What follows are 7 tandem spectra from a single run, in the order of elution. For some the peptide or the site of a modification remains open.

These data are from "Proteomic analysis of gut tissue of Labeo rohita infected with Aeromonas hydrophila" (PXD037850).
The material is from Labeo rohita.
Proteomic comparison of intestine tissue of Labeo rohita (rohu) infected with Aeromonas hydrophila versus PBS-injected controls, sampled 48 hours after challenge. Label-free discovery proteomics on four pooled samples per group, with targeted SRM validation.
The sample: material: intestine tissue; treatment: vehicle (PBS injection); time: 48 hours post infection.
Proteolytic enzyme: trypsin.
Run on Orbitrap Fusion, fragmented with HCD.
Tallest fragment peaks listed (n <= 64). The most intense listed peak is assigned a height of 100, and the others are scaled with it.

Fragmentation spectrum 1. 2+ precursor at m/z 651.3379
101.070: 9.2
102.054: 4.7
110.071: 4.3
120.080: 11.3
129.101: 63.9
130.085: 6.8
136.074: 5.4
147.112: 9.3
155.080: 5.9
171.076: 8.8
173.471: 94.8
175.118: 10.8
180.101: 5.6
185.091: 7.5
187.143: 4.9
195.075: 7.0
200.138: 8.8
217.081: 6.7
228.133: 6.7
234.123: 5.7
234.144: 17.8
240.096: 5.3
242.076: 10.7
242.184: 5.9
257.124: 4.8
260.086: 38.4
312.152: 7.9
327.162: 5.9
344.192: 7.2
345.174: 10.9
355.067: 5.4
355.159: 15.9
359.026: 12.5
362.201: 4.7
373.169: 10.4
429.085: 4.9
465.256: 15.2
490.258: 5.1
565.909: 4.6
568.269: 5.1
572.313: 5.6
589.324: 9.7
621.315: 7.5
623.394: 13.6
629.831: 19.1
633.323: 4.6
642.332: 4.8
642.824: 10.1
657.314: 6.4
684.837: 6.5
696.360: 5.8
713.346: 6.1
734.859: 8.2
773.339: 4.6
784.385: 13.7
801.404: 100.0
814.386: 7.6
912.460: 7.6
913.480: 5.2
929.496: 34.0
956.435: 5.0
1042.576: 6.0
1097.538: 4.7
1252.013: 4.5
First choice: [Carbamyl]-DTIKPDVQQSK
Posterior probability: 85%
Not ruled out: another sequence or form, probability 15%
Molecular formula: C54H92N16O21 | Calculated mass: 1300.6623 Da | Precursor error: -0.8 ppm | Taxon: Labeo rohita | Precursor neutral mass: 1300.661 Da | Order taken from the database: P5-D6
Ion assignments: y1+ = 147.11; y2+ = 234.14; y3+ = 362.20; y4+ = 490.26; y5+ = 589.32; y7+ = 801.40; y8+ = 929.50; y8++ = 465.26; y9+ = 1042.58; y10++ = 572.31; b2+ = 260.09; b3+ = 373.17; b6+ = 713.35; y1-H2O+ = 129.10; y1-NH3+ = 130.09; y3-H2O+ = 344.19; y7-NH3+ = 784.39; y8-NH3+ = 912.46; b2-H2O+ = 242.08; b3-H2O+ = 355.16; a3+ = 345.17; prec-H2O++ = 642.33; prec-NH3++ = 642.82; VQ-CO internal = 200.14; VQ internal = 228.13; IK internal = 242.18; QQ internal = 257.12; PDV internal = 312.15; PDVQQ internal = 568.27; Imm-Q = 101.07

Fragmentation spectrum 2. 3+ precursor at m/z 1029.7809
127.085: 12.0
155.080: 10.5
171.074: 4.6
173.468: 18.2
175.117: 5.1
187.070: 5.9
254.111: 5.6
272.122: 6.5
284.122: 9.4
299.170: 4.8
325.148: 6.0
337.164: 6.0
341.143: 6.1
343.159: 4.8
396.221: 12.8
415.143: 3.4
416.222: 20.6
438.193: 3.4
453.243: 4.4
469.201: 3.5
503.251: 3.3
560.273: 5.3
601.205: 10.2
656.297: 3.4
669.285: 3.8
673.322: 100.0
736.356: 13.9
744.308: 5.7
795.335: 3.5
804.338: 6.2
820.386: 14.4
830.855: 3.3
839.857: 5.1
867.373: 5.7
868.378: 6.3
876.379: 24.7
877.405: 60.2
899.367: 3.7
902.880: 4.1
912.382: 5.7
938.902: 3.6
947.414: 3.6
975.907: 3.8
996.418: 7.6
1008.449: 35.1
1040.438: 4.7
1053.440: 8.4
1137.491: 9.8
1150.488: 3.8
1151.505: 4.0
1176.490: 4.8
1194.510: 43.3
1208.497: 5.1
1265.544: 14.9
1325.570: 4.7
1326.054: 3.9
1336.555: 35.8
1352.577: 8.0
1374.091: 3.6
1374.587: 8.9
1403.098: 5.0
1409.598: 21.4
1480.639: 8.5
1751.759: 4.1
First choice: GPEGPP[Oxidation]GKP[Oxidation]GEDGEP[Oxidation]GTAGSAGEMGFP[Oxidation]GSP[Oxidation]GAR
Posterior probability: 75%
Not ruled out: another sequence or form, probability 25%
Precursor neutral mass: 3086.321 Da
Ion assignments: y1+ = 175.12; y4+ = 416.22; y5+ = 503.25; y6+ = 560.27; y7+ = 673.32; y7++ = 337.16; y8+ = 820.39; y9+ = 877.41; y10+ = 1008.45; y11+ = 1137.49; y12+ = 1194.51; y13+ = 1265.54; y14+ = 1352.58; y15+ = 1409.60; y16+ = 1480.64; y19+ = 1751.76; y19++ = 876.38; y25++ = 1176.49; y28++ = 1325.57; y29++ = 1374.09; b2+ = 155.08; b3+ = 284.12; b4+ = 341.14; b5+ = 438.19; b8+ = 736.36; b12+ = 1150.49; b14+ = 1336.56; b17++ = 804.34; b18++ = 839.86; b19++ = 868.38; b21++ = 947.41; b22++ = 975.91; b23++ = 1040.44; y7-NH3+ = 656.30; y19-H2O++ = 867.37; b17-H2O++ = 795.34; b18-H2O++ = 830.86; b20-H2O++ = 902.88; b21-NH3++ = 938.90; a2+ = 127.09; P[Oxidation]G internal = 171.07; EG internal = 187.07; P[Oxidation]GT-H2O internal = 254.11; P[Oxidation]GT internal = 272.12; P[Oxidation]GK internal = 299.17; GPP[Oxidation]G internal = 325.15; P[Oxidation]GTA internal = 343.16; PP[Oxidation]GK internal = 396.22; P[Oxidation]GED internal = 415.14; P[Oxidation]GEDGE internal = 601.21; y29++ isotope = 1374.59

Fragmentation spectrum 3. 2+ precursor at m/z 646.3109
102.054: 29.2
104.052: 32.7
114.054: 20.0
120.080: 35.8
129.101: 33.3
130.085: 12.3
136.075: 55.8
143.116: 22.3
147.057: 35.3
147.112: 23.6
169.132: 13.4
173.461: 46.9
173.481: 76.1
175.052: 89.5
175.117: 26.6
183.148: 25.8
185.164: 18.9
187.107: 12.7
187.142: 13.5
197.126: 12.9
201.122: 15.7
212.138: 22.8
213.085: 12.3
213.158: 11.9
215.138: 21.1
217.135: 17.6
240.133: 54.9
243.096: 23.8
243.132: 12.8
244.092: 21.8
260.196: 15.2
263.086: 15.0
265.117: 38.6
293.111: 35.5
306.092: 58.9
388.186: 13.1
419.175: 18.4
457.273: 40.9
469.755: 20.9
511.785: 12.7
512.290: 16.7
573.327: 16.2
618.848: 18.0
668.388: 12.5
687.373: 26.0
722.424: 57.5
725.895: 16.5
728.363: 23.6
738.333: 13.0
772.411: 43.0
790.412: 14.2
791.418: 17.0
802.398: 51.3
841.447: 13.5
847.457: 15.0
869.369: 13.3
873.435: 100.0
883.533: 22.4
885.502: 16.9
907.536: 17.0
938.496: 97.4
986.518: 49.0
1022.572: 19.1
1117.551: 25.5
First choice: [Carbamyl]-MMLADNGQQLK
Posterior probability: 90%
Molecular formula: C52H90N16O18S2 | Calculated mass: 1290.6060 Da | Precursor error: +0.9 ppm | Precursor neutral mass: 1290.607 Da | Order taken from the database: G7-Q9
Ion assignments: y1+ = 147.11; y2+ = 260.20; y5+ = 573.33; y6+ = 687.37; y7+ = 802.40; y8+ = 873.44; y9+ = 986.52; y10+ = 1117.55; b1+ = 175.05; b2+ = 306.09; b3+ = 419.18; y1-H2O+ = 129.10; y1-NH3+ = 130.09; a1+ = 147.06; Imm-M = 104.05

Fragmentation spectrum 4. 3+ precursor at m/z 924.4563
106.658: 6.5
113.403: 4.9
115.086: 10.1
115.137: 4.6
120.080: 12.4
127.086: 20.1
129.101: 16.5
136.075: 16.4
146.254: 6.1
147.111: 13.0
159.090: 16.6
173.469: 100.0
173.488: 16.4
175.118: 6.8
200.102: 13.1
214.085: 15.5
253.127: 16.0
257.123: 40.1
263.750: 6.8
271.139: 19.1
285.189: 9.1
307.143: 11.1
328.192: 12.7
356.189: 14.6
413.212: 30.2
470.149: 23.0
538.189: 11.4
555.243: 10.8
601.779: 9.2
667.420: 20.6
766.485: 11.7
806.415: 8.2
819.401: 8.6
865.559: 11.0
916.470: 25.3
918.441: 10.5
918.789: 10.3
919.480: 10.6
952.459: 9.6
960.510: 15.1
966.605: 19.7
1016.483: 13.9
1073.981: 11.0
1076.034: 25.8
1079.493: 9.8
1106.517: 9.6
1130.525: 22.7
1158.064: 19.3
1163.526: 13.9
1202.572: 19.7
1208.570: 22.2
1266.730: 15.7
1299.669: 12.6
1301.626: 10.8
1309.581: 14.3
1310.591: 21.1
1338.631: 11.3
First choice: [Carbamyl]-VGGVGVIDYANRNPNPEQIDEIAC[Carbamidomethyl]K
Posterior probability: 40%
Not ruled out: another sequence or form, probability 60%
Precursor neutral mass: 2770.347 Da
Ion assignments: y1+ = 147.11; y2+ = 307.14; y10+ = 1202.57; y10++ = 601.78; y17++ = 1016.48; y18++ = 1073.98; y19++ = 1130.53; y21++ = 1208.57; b2+ = 200.10; b3+ = 257.12; b4+ = 356.19; b5+ = 413.21; y1-H2O+ = 129.10; a1+ = 115.09; prec-H2O+++ = 918.44; prec-NH3+++ = 918.79; GGVG internal = 271.14; Imm-Y = 136.08

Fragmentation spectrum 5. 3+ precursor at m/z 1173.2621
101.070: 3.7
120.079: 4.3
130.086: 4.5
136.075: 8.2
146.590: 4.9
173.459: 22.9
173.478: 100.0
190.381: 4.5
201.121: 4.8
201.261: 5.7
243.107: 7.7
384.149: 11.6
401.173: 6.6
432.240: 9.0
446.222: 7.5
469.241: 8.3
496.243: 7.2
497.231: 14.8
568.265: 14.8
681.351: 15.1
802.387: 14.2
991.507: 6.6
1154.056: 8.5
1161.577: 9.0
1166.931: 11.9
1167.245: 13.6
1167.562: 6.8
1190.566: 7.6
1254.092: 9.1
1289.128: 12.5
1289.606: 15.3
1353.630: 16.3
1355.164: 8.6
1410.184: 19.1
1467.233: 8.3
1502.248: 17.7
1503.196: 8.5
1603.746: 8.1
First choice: QNTGIALLEAQAATGFIVDPSRNEC[Carbamidomethyl]LTVDDAVK isolated at M+1
Posterior probability: 90%
Molecular formula: C150H246N42O53S | Calculated mass: 3515.7566 Da | Precursor neutral mass: 3516.764 Da (M+1 peak) | Order taken from the database: Q1-N2, T3-G4, A6-L7, A10-A12, A13-D19, P20-D29, D30-K33
Ion assignments: y4+ = 432.24; y14+ = 1603.75; y14++ = 802.39; y21++ = 1154.06; y24++ = 1289.13; y25++ = 1353.63; y26++ = 1410.18; y28++ = 1502.25; b2+ = 243.11; b4+ = 401.17; y1-NH3+ = 130.09; b4-NH3+ = 384.15; b5-H2O+ = 496.24; b5-NH3+ = 497.23; b6-NH3+ = 568.27; b7-NH3+ = 681.35; a1+ = 101.07; prec-H2O+++ = 1166.93; prec-NH3+++ = 1167.25; TV internal = 201.12; Imm-F = 120.08

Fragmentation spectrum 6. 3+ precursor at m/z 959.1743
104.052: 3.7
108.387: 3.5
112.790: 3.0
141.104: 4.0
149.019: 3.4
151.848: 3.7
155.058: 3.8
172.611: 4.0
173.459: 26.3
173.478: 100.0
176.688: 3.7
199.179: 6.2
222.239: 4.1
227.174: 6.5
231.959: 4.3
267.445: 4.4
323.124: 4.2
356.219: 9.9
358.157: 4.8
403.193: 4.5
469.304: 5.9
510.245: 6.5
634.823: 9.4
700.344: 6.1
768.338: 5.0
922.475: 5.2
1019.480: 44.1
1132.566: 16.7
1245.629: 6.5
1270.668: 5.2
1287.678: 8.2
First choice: ILELPYNGGDITMVLILPEEDTTLSK isolated at M+1
Posterior probability: 55%
Not ruled out: another sequence or form, probability 45%
Precursor neutral mass: 2874.501 Da (M+1 peak)
Ion assignments: y9+ = 1019.48; y9++ = 510.25; y10+ = 1132.57; b2+ = 227.17; b3+ = 356.22; b4+ = 469.30; a2+ = 199.18; Imm-M = 104.05

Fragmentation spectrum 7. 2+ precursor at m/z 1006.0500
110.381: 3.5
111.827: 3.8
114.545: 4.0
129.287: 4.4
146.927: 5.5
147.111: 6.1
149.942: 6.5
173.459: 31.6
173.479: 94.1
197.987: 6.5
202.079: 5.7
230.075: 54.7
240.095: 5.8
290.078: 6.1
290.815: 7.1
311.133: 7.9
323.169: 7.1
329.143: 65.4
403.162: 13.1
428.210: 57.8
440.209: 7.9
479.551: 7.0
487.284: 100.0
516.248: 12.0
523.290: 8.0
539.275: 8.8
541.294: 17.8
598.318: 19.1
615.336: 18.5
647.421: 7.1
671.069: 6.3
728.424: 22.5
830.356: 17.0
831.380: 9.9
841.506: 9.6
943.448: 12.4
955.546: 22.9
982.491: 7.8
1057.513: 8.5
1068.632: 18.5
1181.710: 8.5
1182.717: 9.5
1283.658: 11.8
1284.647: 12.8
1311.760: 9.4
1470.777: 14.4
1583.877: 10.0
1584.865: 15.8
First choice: [Carbamidomethyl]-DGVVLC[Carbamidomethyl]ELINILQPGSVK
Posterior probability: 70%
Not ruled out: another sequence or form, probability 30%
Precursor neutral mass: 2010.085 Da
Ion assignments: y1+ = 147.11; y5+ = 487.28; y6+ = 615.34; y7+ = 728.42; y8+ = 841.51; y9+ = 955.55; y10+ = 1068.63; y11+ = 1181.71; y13+ = 1470.78; y14+ = 1583.88; b2+ = 230.08; b3+ = 329.14; b4+ = 428.21; b5+ = 541.29; b8+ = 943.45; b11+ = 1283.66; y6-NH3+ = 598.32; b3-H2O+ = 311.13; a2+ = 202.08; C[Carbamidomethyl]E internal = 290.08; LC[Carbamidomethyl]E internal = 403.16; LC[Carbamidomethyl]EL internal = 516.25; y11+ isotope = 1182.72